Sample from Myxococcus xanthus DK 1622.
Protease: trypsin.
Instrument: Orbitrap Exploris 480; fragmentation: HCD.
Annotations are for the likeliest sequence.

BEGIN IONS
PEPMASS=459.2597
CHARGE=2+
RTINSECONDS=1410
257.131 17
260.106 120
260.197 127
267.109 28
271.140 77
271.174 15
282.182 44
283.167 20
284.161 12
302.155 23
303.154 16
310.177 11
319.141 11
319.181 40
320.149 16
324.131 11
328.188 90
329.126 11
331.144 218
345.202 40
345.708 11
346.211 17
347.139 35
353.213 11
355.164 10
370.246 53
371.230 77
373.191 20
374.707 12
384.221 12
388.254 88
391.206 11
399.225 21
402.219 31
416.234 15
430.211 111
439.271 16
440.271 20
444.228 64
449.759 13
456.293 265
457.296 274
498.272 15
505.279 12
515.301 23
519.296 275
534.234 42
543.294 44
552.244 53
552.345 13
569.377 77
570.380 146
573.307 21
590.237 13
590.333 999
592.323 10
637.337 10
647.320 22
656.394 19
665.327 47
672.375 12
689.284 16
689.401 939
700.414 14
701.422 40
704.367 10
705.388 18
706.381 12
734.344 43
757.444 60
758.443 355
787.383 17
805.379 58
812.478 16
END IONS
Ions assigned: y2+ (260.197) | y3+ (388.254) | y4+ (519.296) | y5+ (590.333) | y6+ (689.401) | y6++ (345.202) | b3+ (328.188) | b4+ (399.225) | y3-H2O+ (370.246) | y3-NH3+ (371.230) | y5-NH3+ (573.307) | y6-NH3+ (672.375) | b3-H2O+ (310.177) | MQ internal (260.106) | VAM internal (302.155) | AMQ internal (331.144) | MQI internal (373.191) | VAMQ internal (430.211) | AMQI internal (444.228)
What it could be:
* DLVAMQIK 0.99
Modifications: none
Molecular formula: C40H72N10O12S
Theoretical neutral mass: 916.5052 Da
Precursor mass error: -0.4 ppm
Explained intensity: 59%
Cleavages seen: 5 of 7
Protein match: Propionyl-CoA carboxylase, alpha subunit (pccA, Q1DDA2)
Residues: 309-316
Species: Myxococcus xanthus
Precursor neutral mass: 916.505 Da
Specificity: one end was not made by the enzyme
Residues whose order the peaks leave open: D1-L2, I7-K8